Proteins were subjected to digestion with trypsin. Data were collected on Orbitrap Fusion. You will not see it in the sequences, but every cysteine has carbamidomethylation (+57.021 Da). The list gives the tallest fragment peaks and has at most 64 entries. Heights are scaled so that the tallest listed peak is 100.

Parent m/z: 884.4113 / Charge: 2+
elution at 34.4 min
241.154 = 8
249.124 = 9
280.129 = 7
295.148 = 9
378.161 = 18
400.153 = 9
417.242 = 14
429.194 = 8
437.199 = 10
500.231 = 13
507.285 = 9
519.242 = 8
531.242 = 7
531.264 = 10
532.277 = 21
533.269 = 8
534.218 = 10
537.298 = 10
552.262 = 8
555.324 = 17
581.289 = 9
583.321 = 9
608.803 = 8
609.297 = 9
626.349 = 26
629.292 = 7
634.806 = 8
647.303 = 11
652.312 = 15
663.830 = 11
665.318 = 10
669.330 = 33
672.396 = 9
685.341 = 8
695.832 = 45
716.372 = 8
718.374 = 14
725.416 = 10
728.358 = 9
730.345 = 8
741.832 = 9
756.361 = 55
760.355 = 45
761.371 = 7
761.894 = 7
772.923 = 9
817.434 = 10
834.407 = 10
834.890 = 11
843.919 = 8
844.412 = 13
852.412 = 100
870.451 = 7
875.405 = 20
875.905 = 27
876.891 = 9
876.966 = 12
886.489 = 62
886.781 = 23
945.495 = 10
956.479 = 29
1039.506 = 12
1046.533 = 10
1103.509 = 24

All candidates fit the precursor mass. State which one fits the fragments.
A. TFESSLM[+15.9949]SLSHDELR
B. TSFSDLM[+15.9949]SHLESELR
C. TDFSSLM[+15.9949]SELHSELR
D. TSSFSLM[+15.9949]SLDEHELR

A, sequence TFESSLM[+15.9949]SLSHDELR.

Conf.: 0.99
Peak assignments:
mz,ion
417.24,y(3)
532.28,y(4)
669.33,y(5)
756.36,y(6)
956.48,y(8)
1103.51,y(9)
552.26,y(9)++
608.80,y(10)++
652.31,y(11)++
695.83,y(12)++
760.36,y(13)++
249.12,b(2)
378.16,b(3)
665.32,b(6)
852.41,y(7)-NH3
663.83,y(12)-CH4SO++
728.36,y(13)-CH4SO++
534.22,b(5)-H2O
647.30,b(6)-H2O
875.41,precursor-H2O++
875.91,precursor-NH3++